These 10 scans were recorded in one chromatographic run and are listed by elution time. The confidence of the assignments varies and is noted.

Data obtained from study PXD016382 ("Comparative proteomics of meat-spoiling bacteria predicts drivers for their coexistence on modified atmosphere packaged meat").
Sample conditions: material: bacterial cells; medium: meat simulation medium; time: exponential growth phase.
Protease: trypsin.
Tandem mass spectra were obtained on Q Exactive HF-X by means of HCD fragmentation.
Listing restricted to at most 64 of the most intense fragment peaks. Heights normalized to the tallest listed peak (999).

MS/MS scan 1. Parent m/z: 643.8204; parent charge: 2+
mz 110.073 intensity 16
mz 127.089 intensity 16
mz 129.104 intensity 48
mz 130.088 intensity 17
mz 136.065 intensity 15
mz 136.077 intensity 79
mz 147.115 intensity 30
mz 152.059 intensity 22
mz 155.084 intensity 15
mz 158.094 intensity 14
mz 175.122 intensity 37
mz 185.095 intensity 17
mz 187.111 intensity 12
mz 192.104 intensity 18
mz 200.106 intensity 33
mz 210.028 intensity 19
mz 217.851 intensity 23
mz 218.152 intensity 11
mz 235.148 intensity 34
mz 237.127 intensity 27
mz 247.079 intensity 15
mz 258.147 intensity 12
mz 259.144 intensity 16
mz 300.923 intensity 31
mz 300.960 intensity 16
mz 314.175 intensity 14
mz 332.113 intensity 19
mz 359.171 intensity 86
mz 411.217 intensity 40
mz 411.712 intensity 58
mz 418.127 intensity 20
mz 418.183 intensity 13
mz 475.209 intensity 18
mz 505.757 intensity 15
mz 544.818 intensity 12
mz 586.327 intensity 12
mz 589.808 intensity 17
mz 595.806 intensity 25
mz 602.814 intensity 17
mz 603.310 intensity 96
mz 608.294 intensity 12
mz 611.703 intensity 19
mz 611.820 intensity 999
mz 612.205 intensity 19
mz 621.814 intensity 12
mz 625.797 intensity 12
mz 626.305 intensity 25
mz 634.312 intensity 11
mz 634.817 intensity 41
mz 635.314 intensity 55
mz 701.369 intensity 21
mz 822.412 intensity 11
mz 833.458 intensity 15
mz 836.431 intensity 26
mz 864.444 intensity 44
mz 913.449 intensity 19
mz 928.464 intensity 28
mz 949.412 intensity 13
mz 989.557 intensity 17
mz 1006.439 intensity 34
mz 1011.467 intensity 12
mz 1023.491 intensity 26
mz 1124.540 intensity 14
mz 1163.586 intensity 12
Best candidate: RSDGATLYM[Oxidation]TR
Probability correct: 90%
Runners-up: n/a
Identified fragments:
* 175.122 = y1
* 928.464 = y8
* 359.171 = b3
* 701.369 = b7
* 864.444 = b8
* 1011.467 = b9
* 158.094 = y1-NH3
* 259.144 = y2-NH3
* 836.431 = a8
* 611.820 = precursor-CH4SO(2+)
* 634.817 = precursor-H2O(2+)
* 635.314 = precursor-NH3(2+)
* 136.077 = imm(Y)

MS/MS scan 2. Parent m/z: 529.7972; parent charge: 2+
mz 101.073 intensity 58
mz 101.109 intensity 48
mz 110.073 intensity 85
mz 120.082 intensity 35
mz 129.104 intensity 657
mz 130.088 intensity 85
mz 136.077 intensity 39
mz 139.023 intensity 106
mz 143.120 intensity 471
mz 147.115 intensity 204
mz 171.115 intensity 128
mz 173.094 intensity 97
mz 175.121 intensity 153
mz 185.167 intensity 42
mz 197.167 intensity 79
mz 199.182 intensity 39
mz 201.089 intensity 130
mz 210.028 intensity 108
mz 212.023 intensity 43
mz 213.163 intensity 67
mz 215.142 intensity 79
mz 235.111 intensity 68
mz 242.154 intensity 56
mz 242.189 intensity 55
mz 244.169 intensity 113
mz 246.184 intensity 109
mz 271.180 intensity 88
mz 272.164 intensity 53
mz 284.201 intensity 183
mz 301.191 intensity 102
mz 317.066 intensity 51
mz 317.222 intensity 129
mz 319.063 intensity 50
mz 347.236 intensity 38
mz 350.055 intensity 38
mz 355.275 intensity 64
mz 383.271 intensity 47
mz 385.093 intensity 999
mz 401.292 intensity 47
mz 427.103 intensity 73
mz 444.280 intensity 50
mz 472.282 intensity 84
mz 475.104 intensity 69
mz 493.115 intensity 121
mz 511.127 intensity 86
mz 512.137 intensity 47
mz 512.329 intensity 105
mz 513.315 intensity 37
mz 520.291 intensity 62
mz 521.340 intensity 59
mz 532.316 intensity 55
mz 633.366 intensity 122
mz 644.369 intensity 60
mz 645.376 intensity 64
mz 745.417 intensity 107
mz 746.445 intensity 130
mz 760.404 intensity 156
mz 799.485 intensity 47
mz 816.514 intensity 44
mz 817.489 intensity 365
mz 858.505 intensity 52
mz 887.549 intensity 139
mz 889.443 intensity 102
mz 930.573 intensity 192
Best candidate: AEITTAPEVK
Probability correct: 90%
Runners-up: n/a
Identified fragments:
* 147.115 = y1
* 246.184 = y2
* 472.282 = y4
* 272.164 = y5(2+)
* 644.369 = y6
* 745.417 = y7
* 858.505 = y8
* 201.089 = b2
* 129.104 = y1-H2O
* 130.088 = y1-NH3
* 173.094 = a2
* 101.109 = imm(K)

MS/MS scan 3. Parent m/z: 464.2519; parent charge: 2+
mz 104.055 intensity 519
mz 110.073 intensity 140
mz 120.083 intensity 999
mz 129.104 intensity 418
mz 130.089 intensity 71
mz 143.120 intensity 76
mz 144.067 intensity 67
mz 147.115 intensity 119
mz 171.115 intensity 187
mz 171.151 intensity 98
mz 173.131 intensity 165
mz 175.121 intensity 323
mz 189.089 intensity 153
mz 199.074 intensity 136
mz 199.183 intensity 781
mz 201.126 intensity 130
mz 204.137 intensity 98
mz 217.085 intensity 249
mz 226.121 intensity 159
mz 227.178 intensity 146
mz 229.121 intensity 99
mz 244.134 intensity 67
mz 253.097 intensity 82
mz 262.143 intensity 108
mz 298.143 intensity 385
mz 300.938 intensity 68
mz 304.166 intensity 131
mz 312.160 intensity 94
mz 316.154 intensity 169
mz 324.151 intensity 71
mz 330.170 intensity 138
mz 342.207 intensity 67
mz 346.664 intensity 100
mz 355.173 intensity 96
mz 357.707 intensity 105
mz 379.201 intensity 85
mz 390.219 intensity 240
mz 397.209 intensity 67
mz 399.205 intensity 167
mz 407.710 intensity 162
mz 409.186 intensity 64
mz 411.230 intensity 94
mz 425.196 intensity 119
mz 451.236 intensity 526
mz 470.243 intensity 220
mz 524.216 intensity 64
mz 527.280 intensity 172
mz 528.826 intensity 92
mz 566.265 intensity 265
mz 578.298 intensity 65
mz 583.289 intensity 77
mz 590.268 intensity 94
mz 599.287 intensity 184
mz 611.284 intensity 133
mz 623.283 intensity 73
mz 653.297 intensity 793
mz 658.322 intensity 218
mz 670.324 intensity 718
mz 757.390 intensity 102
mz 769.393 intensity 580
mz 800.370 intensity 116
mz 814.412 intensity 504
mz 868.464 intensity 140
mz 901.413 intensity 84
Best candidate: IGVMHWGK
Probability correct: 99%
Runners-up: n/a
Identified fragments:
* 147.115 = y1
* 204.137 = y2
* 390.219 = y3
* 527.280 = y4
* 658.322 = y5
* 757.390 = y6
* 379.201 = y6(2+)
* 814.412 = y7
* 407.710 = y7(2+)
* 171.115 = b2
* 129.104 = y1-H2O
* 130.089 = y1-NH3
* 143.120 = a2
* 104.055 = imm(M)
* 110.073 = imm(H)
Further peaks fit a co-eluting peptide: MDKNTFSDFER/3 at m/z 463.88, with y1 175.121, y2 304.166, y3 451.236, y4 566.265, b5 590.268, y5 653.297, y6 800.370, y7 901.413

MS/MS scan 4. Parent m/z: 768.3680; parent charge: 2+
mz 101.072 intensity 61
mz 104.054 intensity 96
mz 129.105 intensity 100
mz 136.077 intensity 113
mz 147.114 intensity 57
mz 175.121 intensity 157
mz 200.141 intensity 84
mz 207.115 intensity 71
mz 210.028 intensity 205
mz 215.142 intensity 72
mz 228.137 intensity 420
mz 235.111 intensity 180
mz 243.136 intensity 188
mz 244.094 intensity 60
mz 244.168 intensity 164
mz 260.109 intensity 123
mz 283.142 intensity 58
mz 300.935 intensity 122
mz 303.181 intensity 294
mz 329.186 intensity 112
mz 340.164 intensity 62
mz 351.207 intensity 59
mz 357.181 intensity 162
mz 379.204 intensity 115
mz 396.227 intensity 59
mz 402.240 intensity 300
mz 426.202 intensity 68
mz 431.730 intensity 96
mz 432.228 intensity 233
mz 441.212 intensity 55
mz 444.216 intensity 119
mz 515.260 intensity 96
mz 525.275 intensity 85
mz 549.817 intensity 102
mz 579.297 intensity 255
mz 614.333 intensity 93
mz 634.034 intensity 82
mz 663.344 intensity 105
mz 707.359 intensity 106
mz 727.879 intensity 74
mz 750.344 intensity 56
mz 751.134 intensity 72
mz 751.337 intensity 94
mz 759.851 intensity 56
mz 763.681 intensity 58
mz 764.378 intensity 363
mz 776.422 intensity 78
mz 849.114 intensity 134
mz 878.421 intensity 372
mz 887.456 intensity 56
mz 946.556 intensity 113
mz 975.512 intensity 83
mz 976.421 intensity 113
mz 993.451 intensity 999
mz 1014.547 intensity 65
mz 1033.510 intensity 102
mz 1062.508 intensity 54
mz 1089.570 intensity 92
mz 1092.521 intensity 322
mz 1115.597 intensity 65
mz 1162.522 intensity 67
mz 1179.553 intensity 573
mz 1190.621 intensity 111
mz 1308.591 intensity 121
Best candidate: GGLESVDNGQFEGAR
Probability correct: 99%
Runners-up: n/a
Identified fragments:
* 175.121 = y1
* 303.181 = y3
* 432.228 = y4
* 579.297 = y5
* 707.359 = y6
* 764.378 = y7
* 878.421 = y8
* 993.451 = y9
* 1092.521 = y10
* 1179.553 = y11
* 1308.591 = y12
* 228.137 = b3
* 357.181 = b4
* 444.216 = b5
* 976.421 = y9-NH3
* 1162.522 = y11-NH3
* 426.202 = b5-H2O
* 525.275 = b6-H2O
* 200.141 = a3
* 329.186 = a4
* 759.851 = precursor-NH3(2+)
* 215.142 = int(LE-CO)
* 243.136 = int(LE)
* 101.072 = imm(Q)

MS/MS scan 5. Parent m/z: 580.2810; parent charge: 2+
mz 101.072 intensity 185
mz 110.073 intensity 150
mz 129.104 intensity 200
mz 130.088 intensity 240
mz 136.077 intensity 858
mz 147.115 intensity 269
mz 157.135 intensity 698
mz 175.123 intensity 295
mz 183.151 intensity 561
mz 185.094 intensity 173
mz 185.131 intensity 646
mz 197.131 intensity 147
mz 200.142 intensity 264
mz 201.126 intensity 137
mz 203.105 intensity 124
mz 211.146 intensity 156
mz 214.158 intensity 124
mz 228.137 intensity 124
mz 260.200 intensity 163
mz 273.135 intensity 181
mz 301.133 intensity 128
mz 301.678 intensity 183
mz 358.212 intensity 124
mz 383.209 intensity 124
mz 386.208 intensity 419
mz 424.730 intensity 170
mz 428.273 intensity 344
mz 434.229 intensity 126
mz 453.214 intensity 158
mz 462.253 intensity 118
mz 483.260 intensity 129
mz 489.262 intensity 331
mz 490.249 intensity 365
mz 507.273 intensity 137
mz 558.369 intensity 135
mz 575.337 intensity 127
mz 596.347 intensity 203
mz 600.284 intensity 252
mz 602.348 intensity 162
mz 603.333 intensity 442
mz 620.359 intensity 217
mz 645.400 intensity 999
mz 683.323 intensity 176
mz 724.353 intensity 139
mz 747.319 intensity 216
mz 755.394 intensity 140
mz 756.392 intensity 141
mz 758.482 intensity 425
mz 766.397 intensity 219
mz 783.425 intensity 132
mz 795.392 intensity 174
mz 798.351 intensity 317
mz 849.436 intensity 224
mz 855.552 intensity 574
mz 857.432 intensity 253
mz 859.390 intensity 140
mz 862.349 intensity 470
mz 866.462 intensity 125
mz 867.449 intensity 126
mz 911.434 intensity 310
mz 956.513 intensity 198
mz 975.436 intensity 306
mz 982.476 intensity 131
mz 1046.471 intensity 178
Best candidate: LALDM[Oxidation]FYDR
Probability correct: 90%
Runners-up: n/a
Identified fragments:
* 175.123 = y1
* 453.214 = y3
* 600.284 = y4
* 747.319 = y5
* 862.349 = y6
* 975.436 = y7
* 1046.471 = y8
* 185.131 = b2
* 683.323 = y5-CH4SO
* 798.351 = y6-CH4SO
* 911.434 = y7-CH4SO
* 982.476 = y8-CH4SO
* 157.135 = a2
* 136.077 = imm(Y)

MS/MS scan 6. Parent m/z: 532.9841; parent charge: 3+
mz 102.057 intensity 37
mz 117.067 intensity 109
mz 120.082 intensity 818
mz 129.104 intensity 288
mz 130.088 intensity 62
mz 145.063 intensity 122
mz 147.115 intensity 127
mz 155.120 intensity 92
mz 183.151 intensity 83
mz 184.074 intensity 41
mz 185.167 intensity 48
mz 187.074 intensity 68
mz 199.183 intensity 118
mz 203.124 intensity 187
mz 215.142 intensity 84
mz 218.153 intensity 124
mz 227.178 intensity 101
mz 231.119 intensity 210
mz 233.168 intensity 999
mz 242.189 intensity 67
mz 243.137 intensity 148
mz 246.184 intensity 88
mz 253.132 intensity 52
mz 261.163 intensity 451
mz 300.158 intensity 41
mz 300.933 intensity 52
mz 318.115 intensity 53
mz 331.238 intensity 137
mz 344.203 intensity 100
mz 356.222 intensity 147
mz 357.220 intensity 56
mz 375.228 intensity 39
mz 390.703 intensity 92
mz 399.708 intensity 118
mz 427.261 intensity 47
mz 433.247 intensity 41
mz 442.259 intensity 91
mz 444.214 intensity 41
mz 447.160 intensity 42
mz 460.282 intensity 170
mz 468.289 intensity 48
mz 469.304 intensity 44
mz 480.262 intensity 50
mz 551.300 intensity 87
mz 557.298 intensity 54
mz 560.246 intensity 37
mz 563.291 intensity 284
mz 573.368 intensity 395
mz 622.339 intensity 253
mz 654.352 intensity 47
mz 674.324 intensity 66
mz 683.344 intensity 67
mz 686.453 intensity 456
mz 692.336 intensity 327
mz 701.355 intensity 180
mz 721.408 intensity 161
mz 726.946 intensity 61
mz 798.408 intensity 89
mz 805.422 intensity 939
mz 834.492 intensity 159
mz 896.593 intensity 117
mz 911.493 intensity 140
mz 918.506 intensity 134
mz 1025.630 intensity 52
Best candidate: GSGELKEPIILELAK
Probability correct: 99%
Runners-up: n/a
Identified fragments:
* 147.115 = y1
* 218.153 = y2
* 331.238 = y3
* 460.282 = y4
* 573.368 = y5
* 686.453 = y6
* 896.593 = y8
* 1025.630 = y9
* 726.946 = y13(2+)
* 145.063 = b2
* 444.214 = b5
* 701.355 = b7
* 798.408 = b8
* 399.708 = b8(2+)
* 911.493 = b9
* 129.104 = y1-H2O
* 130.088 = y1-NH3
* 184.074 = b3-H2O
* 683.344 = b7-H2O
* 390.703 = b8-H2O(2+)
* 117.067 = a2
* 300.158 = int(GEL)
* 356.222 = int(ILE)
* 427.261 = int(LELA)
* 468.289 = int(LKEP)
* 102.057 = imm(E)
Further peaks fit a co-eluting peptide: FLLEGMEVK/2 at m/z 533.29, with y2 246.184, b2 261.163, y3 375.228, y5 563.291, y6 692.336, y7 805.422, y8 918.506

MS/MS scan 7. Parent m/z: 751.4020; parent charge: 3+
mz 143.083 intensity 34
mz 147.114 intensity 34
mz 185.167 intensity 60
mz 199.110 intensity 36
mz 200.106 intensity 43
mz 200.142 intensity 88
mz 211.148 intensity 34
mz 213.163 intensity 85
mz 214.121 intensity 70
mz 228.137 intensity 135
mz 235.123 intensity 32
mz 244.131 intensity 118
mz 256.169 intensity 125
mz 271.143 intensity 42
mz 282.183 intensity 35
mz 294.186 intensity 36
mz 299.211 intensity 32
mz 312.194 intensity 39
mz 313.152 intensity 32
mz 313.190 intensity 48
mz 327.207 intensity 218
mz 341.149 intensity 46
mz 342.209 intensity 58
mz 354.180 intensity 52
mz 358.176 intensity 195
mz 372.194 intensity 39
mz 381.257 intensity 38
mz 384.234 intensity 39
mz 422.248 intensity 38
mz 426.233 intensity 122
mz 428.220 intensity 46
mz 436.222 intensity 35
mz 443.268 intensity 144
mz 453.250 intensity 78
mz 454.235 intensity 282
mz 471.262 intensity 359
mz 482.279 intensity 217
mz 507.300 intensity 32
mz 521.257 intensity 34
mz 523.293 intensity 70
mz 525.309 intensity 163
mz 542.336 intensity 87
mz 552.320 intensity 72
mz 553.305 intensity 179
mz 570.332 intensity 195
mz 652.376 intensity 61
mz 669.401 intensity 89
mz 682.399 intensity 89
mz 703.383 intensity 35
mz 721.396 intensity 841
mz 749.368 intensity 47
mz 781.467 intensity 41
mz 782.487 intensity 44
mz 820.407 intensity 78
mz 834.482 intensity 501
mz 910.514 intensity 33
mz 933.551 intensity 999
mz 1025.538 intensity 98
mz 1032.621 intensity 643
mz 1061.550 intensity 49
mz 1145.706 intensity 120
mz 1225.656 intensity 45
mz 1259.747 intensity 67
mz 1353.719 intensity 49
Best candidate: AAIAQLEAMGATVDEVSLPHTK
Probability correct: 90%
Runners-up: n/a
Identified fragments:
* 147.114 = y1
* 482.279 = y4
* 682.399 = y6
* 781.467 = y7
* 910.514 = y8
* 1025.538 = y9
* 1225.656 = y11
* 1353.719 = y13
* 143.083 = b2
* 256.169 = b3
* 327.207 = b4
* 299.211 = a4
Further peaks fit a co-eluting peptide: SGVNLVVLPTTQFK/2 at m/z 751.95, with b3 244.131, y2 294.186, b4 358.176, y3 422.248, b5 471.262, y4 523.293, b6 570.332, b7 669.401, y6 721.396, b8 782.487, y7 834.482, y8 933.551, y9 1032.621, y10 1145.706, y11 1259.747

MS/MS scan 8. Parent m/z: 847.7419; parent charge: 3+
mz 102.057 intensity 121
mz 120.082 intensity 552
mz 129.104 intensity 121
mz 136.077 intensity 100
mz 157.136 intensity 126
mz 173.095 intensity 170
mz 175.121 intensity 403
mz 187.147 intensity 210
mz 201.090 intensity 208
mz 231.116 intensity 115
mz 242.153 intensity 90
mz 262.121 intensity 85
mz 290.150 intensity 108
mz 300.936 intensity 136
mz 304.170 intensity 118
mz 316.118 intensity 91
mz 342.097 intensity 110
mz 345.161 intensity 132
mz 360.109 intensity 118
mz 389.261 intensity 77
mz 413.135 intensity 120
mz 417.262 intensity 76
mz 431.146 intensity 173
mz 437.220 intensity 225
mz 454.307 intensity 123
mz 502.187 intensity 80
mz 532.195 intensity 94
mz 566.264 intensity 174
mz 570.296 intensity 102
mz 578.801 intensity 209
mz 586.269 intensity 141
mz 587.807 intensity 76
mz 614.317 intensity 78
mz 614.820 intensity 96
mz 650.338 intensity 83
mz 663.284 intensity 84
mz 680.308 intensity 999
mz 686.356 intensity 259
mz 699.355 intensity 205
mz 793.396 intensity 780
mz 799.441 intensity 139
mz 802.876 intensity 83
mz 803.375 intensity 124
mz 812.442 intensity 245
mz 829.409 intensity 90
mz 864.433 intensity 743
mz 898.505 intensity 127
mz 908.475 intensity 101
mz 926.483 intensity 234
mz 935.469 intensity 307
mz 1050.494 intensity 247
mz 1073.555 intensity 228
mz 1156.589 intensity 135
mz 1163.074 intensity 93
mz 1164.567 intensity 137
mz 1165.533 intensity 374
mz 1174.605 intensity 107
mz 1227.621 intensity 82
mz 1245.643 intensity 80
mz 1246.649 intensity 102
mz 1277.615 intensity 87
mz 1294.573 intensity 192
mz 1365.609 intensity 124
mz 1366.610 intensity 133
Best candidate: KKAVDEQEVFAMYYDYDEAVK
Probability correct: 60%
Runners-up: n/a
Identified fragments:
* 129.104 = b2(2+)
* 1174.605 = b10
* 587.807 = b10(2+)
* 1245.643 = b11
* 1156.589 = b10-H2O
* 578.801 = b10-H2O(2+)
* 1227.621 = b11-H2O
* 614.317 = b11-H2O(2+)
* 614.820 = b11-NH3(2+)
* 120.082 = imm(F)
* 136.077 = imm(Y)
* 1246.649 = b11 13C

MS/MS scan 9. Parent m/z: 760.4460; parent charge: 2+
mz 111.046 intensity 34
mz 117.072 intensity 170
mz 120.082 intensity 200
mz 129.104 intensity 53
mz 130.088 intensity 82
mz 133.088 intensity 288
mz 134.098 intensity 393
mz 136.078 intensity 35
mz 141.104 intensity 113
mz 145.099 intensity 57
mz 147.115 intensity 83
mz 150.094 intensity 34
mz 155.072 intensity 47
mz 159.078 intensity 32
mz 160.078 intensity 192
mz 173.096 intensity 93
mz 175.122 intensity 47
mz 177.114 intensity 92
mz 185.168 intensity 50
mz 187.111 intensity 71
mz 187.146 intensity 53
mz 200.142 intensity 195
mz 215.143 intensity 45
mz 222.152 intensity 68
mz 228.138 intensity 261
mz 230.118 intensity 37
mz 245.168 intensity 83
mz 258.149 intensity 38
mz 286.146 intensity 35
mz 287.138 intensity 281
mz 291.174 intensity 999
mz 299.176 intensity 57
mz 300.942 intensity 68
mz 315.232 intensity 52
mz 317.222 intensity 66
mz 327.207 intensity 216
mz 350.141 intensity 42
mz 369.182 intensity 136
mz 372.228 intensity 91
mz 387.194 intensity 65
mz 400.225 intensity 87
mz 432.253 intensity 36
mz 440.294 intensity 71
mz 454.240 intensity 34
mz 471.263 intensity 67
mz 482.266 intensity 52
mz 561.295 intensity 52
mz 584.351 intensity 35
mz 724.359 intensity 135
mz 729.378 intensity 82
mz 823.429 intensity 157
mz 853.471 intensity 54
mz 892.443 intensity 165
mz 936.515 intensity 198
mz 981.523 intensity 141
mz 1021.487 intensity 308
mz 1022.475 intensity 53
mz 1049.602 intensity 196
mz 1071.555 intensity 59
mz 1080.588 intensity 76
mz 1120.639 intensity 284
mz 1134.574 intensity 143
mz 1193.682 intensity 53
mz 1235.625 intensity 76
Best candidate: NIVIVGAGFGGVFAAK
Probability correct: 90%
Runners-up: n/a
Identified fragments:
* 147.115 = y1
* 853.471 = y9
* 981.523 = y11
* 1080.588 = y12
* 1193.682 = y13
* 228.138 = b2
* 327.207 = b3
* 440.294 = b4
* 129.104 = y1-H2O
* 130.088 = y1-NH3
* 454.240 = y10-NH3(2+)
* 200.142 = a2
* 120.082 = imm(F)
Further peaks fit a co-eluting peptide: TANIALLVYEDGIK/2 at m/z 760.43, with b2 173.096, b3 287.138, y3 317.222, b4 400.225, y4 432.253, b5 471.263, y5 561.295, b6 584.351, y6 724.359, y7 823.429, y8 936.515, y9 1049.602, y10 1120.639

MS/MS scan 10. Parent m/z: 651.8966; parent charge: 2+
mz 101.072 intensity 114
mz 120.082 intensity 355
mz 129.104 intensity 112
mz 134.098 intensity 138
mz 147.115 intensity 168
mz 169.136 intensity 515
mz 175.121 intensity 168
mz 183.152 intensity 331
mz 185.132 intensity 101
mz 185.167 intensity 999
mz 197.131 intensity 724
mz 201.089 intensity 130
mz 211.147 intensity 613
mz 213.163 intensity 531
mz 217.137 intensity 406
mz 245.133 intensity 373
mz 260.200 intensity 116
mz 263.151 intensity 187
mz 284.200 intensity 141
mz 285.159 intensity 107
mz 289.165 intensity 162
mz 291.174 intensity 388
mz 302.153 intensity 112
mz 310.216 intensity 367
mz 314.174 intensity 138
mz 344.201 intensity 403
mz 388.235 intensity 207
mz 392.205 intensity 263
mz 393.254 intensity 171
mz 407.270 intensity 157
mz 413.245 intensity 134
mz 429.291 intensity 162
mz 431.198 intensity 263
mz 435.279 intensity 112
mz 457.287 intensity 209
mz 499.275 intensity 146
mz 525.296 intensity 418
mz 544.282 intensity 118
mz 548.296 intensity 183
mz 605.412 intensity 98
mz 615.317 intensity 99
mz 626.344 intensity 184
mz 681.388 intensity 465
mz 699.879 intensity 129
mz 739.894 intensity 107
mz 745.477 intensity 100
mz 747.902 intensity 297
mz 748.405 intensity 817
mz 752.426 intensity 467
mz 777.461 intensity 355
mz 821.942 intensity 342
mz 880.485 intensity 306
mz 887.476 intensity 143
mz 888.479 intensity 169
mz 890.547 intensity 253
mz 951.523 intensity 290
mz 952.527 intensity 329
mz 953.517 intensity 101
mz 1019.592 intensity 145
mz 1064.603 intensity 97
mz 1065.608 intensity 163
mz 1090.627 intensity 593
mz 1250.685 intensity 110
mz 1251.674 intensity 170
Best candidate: VIAELGDIVFVK
Probability correct: 99%
Runners-up: n/a
Identified fragments:
* 147.115 = y1
* 393.254 = y3
* 605.412 = y5
* 777.461 = y7
* 890.547 = y8
* 1019.592 = y9
* 1090.627 = y10
* 213.163 = b2
* 284.200 = b3
* 413.245 = b4
* 129.104 = y1-H2O
* 185.167 = a2
* 314.174 = int(IAE)
* 120.082 = imm(F)
Further peaks fit a co-eluting peptide: LPVFPFGELAQAGVHVNR/3 at m/z 651.03, with y1 175.121, b2 211.147, y2 289.165, b3 310.216, y3 388.235, b4 457.287, y4 525.296, y6 681.388, y7 752.426, y8 880.485, b8 887.476, y9 951.523, y10 1064.603, y12 1250.685